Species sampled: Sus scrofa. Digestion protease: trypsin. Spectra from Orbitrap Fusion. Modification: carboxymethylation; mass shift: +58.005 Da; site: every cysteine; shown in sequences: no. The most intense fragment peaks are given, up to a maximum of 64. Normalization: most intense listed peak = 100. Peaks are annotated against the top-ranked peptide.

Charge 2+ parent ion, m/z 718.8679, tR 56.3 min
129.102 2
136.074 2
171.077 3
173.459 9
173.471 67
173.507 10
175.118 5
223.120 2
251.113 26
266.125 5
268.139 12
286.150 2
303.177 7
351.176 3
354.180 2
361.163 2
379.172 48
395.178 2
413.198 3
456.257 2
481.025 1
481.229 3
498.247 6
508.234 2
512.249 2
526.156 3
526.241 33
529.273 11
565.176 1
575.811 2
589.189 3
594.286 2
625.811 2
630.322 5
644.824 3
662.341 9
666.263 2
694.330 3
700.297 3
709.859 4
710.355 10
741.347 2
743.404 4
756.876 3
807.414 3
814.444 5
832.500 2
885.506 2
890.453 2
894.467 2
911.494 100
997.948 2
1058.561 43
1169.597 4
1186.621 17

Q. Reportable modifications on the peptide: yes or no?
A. Yes, namely acetylation on the N-terminus.

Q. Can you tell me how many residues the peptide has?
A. 12 residues long.

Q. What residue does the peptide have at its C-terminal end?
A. R, arginine.

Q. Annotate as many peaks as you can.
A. y1 +R = 175.12; y2 +Q = 303.18; y4 +PE = 529.27; y5 +T = 630.32; y6 +L = 743.40; y7 +A = 814.44; y8 +P = 911.49; y9 +F = 1058.56; y10 +Q = 1186.62; y11^2 +H = 662.34; b2 +[Acetyl]-AH = 251.11; b3 +Q = 379.17; b4 +F = 526.24; b6 +PA = 694.33; b7 +L = 807.41; y2-NH3 = 286.15; y4-NH3 = 512.25; y8-NH3 = 894.47; y10-NH3 = 1169.60; b3-H2O = 361.16; b4-H2O = 508.23; b8-H2O = 890.45; a2 = 223.12; a3 = 351.18; a4 = 498.25; parent-H2O^2 = 709.86; parent-NH3^2 = 710.36; internal HQ = 266.13

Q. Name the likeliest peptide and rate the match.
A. [Acetyl]-AHQFPALTPEQR [confident]

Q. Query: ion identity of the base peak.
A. That's y8 at m/z 911.494, in other words the last 8 residues (PALTPEQR), charge 1+.

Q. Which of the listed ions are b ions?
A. b2, b3, b4, b6 and b7.

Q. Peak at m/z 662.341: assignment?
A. The ion y11^2 accounts for m/z 662.341: the last 11 residues (HQFPALTPEQR), charge 2+.

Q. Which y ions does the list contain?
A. y1, y2, y4, y5, y6, y7, y8, y9, y10 and y11.